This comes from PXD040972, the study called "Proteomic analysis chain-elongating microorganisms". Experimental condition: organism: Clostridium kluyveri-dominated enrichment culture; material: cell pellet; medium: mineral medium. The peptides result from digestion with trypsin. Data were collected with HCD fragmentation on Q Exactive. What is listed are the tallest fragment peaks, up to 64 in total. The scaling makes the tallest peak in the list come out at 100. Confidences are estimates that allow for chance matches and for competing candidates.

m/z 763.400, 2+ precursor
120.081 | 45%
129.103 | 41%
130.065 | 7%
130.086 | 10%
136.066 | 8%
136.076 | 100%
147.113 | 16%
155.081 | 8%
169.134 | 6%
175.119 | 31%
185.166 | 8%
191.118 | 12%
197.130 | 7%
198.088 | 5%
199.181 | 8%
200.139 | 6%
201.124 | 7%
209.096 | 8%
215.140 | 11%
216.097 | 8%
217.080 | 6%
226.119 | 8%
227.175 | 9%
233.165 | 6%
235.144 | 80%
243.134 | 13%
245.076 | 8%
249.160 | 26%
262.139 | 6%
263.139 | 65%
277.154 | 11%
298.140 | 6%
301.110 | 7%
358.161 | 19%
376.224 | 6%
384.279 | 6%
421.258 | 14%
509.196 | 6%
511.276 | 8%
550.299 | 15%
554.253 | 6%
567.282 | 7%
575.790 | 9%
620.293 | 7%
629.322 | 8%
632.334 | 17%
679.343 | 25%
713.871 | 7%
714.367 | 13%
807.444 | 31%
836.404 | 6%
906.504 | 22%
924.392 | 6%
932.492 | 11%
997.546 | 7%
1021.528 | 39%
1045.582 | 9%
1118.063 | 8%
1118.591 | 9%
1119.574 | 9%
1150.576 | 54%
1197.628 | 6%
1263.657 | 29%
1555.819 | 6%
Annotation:
175.119 → y1
421.258 → y3
550.299 → y4
679.343 → y5
807.444 → y6
906.504 → y7
1021.528 → y8
511.276 → y8(2+)
1150.576 → y9
575.790 → y9(2+)
1263.657 → y10
632.334 → y10(2+)
713.871 → y11(2+)
263.139 → b2
376.224 → b3
620.293 → b5
567.282 → y9-NH3(2+)
235.144 → a2
215.140 → int IE-CO
243.134 → int IE
245.076 → int ED
249.160 → int YI-CO
277.154 → int YI
358.161 → int IED
120.081 → immonium F
136.076 → immonium Y
Top candidate: VYIEDVKEEFVR [0.99]
Modified residues: none; Elemental formula: C70H108N16O22; Explained intensity: 68%; Cleavages seen: 10 of 11; Precursor neutral mass: 1524.785 Da